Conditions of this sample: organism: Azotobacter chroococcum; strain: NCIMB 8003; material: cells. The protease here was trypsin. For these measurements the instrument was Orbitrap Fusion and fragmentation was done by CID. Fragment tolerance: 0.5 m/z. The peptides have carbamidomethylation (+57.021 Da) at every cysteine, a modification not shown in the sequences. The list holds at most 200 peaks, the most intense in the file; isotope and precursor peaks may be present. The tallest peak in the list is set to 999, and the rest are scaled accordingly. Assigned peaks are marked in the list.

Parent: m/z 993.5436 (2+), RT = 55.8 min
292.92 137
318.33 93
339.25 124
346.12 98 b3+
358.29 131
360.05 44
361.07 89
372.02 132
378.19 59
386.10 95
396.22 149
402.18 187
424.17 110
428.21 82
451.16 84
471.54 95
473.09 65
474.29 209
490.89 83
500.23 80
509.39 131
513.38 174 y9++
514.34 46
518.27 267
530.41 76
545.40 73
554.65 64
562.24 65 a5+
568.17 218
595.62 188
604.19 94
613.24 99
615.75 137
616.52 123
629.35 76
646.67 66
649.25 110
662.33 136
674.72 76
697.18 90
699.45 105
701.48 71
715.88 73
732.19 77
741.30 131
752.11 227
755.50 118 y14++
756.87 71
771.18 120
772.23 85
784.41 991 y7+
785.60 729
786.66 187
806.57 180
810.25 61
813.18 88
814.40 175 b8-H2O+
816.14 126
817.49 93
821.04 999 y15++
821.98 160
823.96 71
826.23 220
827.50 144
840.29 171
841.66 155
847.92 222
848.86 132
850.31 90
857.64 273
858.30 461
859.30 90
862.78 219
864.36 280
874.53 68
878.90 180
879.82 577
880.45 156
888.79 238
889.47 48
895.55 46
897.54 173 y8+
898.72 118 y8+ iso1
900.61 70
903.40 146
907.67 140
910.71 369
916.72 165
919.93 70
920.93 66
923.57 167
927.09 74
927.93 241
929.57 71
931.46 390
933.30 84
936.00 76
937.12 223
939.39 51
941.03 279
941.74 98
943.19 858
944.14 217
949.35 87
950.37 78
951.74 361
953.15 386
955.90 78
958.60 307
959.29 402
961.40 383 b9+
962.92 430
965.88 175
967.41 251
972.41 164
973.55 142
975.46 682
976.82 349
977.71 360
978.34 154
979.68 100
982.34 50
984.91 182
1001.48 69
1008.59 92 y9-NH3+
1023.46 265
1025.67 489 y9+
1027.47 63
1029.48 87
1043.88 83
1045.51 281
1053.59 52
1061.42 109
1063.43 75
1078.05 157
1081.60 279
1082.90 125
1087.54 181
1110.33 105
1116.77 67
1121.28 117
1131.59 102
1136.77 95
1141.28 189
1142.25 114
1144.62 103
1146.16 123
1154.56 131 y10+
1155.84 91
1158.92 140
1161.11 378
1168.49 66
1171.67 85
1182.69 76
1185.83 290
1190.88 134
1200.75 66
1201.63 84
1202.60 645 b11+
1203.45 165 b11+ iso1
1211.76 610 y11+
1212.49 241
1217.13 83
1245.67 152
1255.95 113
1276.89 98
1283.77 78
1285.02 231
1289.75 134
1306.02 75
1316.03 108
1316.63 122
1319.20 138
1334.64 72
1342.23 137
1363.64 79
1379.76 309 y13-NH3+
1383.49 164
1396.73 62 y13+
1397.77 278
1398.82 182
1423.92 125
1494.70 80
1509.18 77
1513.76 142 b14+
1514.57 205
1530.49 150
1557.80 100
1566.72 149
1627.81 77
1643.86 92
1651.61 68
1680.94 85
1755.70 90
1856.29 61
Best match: MVDMLNAGEKLPVDLKGR
Probability correct: 99%
Modifications: none; Molecular formula: C85H148N24O26S2; Mass error: +14.5 ppm; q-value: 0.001; Neutral mass: 1985.073 Da; Order taken from the database: M1-D3, N6-A7, P12-D14, L15-R18